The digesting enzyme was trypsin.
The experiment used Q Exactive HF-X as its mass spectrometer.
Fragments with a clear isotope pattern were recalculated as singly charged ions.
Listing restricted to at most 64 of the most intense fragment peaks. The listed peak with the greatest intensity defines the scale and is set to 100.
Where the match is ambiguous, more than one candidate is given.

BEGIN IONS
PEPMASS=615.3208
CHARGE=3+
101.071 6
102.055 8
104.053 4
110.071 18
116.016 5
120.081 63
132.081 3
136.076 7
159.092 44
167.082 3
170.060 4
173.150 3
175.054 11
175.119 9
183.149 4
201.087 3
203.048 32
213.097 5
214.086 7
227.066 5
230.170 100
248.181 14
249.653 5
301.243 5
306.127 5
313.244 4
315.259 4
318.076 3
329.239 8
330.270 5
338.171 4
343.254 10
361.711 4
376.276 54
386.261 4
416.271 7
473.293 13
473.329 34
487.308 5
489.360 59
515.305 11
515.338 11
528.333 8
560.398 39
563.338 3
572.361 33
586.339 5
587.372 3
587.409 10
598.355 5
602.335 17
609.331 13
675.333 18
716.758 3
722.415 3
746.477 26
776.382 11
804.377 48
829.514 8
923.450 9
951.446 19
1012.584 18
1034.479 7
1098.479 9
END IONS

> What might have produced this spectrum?
[+42.0106]-C[+57.0215]DK[+229.1629]EFM[+15.9949]WALK[+229.1629] (0.99)

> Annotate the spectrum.
376.276 y1; 489.360 y2; 560.398 y3; 746.477 y4; 203.048 b1; 318.076 b2; 675.333 b3; 338.171 b3²⁺; 804.377 b4; 951.446 b5; 1098.479 b6; 829.514 y5-CH4SO; 1034.479 b6-CH4SO; 175.054 a1; 776.382 a4; 923.450 a5; 473.293 internal DK[+229.1629]; 487.308 internal K[+229.1629]E; 602.335 internal DK[+229.1629]E; 102.055 imm E; 104.053 imm M; 120.081 imm F; 159.092 imm W; 230.170 tag ion